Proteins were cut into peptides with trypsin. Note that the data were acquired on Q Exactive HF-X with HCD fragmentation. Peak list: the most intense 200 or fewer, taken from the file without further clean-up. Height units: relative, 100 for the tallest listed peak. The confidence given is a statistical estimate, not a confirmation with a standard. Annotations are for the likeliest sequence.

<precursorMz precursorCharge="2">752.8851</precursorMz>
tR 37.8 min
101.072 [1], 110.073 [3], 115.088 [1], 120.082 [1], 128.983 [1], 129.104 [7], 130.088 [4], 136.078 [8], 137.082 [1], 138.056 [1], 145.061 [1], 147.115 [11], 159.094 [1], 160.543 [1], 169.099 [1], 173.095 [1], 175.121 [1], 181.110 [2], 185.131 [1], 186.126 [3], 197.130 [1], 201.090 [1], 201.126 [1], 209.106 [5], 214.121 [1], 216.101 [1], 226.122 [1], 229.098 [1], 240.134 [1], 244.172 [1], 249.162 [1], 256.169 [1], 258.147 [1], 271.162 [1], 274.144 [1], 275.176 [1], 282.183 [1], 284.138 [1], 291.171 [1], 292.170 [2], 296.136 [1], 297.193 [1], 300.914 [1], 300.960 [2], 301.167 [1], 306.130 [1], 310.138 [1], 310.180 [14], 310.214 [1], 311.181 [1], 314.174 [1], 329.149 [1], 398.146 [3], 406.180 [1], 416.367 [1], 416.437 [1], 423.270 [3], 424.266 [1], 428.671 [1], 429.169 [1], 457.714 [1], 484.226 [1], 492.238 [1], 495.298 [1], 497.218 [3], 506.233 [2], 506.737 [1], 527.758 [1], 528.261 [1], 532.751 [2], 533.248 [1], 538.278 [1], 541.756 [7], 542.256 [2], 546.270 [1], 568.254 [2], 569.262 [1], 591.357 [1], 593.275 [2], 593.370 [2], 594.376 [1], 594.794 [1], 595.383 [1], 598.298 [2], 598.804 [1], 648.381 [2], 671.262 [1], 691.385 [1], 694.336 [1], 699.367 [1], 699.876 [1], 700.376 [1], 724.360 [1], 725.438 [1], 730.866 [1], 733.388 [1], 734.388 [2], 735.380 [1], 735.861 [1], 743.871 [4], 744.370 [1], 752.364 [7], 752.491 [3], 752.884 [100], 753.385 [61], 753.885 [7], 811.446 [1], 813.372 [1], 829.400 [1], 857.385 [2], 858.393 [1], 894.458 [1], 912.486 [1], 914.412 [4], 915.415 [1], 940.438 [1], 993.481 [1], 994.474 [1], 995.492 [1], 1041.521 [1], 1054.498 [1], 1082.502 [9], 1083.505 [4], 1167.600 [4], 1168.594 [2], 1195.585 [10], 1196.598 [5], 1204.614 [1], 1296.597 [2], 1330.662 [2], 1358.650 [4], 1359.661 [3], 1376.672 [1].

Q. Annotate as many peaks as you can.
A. y(1) +K (147.115), y(2) +Y (310.180), y(3) +L (423.270), y(5) +PA (591.357), y(6) +G (648.381), y(7) +Y (811.446), y(8) +T (912.486), y(10) +YE (1204.614), b(2) +SG (145.061), b(3) +R (301.167), b(5) +YE (593.275), b(7) +TY (857.385), b(8) +G (914.412), b(8) 2+ (457.714), b(9) 2+ +P (506.233), b(10) +A (1082.502), b(10) 2+ (541.756), b(11) +L (1195.585), b(11) 2+ (598.298), b(12) +Y (1358.650), y(1)-H2O (129.104), y(1)-NH3 (130.088), y(2)-H2O (292.170), b(3)-NH3 (284.138), b(10)-H2O 2+ (532.751), a(11) (1167.600), a(12) (1330.662), precursor-H2O 2+ (743.871), precursor 2+ (752.884), internal-PA (169.099), internal-AL (185.131), internal-GPA (226.122), internal-PAL (282.183), imm(Y) (136.078), imm(Y) M+1 (137.082), y(2) M+1 (311.181), b(9) 2+ M+1 (506.737), b(10)-H2O 2+ M+1 (533.248), b(10) 2+ M+1 (542.256), b(11) 2+ M+1 (598.804), precursor-H2O 2+ M+1 (744.370), precursor 2+ M+1 (753.385), precursor 2+ M+2 (753.885), b(7) M+1 (858.393), b(8) M+1 (915.415), b(10) M+1 (1083.505), a(11) M+1 (1168.594), b(11) M+1 (1196.598), b(12) M+1 (1359.661)

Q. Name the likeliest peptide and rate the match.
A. SGRYETYGPALYK (confidence 99%)

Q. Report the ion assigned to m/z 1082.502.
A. The ion at m/z 1082.502 is b(10), corresponding to the first 10 residues (SGRYETYGPA), charge 1+.

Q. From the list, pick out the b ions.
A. b2, b3, b5, b7, b8, b9, b10, b11 and b12.

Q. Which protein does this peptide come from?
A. Proline--tRNA ligase (proS, A0AB35G0Z0, Leuconostoc gelidum), residues 83 to 95 (shared; other genes: 1).